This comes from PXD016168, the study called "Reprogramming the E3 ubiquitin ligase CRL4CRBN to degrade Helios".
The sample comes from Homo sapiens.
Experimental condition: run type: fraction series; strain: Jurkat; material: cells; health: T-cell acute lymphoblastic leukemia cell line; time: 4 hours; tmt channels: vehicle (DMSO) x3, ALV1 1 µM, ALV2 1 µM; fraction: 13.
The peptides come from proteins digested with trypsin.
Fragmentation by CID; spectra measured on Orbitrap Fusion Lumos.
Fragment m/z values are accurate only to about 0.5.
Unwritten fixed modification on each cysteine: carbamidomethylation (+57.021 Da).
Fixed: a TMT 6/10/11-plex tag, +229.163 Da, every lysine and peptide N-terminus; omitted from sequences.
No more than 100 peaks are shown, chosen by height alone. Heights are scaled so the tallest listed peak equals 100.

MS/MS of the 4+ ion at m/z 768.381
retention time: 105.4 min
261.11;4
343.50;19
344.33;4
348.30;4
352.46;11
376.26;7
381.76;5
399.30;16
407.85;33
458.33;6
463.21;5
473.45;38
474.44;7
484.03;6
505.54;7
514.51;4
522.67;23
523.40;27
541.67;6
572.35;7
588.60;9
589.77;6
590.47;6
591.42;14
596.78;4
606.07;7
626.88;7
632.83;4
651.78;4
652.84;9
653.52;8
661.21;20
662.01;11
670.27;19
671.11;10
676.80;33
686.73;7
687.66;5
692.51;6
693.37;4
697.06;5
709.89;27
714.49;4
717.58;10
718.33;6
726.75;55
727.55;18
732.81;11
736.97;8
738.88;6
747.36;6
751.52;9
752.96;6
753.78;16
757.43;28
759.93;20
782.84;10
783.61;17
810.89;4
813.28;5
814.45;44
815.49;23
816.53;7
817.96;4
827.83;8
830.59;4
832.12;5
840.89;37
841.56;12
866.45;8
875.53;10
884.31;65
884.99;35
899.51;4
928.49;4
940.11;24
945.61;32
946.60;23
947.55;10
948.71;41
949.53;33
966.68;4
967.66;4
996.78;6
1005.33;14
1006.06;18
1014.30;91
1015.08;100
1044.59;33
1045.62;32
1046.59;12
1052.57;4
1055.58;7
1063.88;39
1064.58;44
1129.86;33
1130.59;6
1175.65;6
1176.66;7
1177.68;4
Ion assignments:
- y1, 376.26
- b2, 458.33
- y11+++ or b7++, 522.67
- b3, 572.35
- y3, 591.42
- y15+++, 676.80
- y4, 692.51
- y10++, 726.75
- b11++, 753.78
- y11++, 782.84
- b5, 814.45
- b5 iso1, 815.49
- y12++, 840.89
- y13++, 884.31
- b6-NH3, 928.49
- b6, 945.61
- b6 iso1, 946.60
- y14++, 948.71
- y6, 966.68
- y15++, 1014.30
- b7, 1044.59
- y16++, 1063.88
- b8, 1175.65
Peptide call: LDNNQMVMESDILQEDHHTSQK
Certainty: very high
Modifications: only the fixed ones
Chemical formula: C122[13C]8H210N34[15N]2O45S2
Theoretical neutral mass: 3069.4901 Da
Matched intensity: 39%
Cleavages seen: 14 of 21
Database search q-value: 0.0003
From protein: Telomere-associated protein RIF1 (RIF1, Q5UIP0)
Taxon: Homo sapiens
Order not fixed by the main ion series: L1-D2, N4-Q5, L13-D16, S20-Q21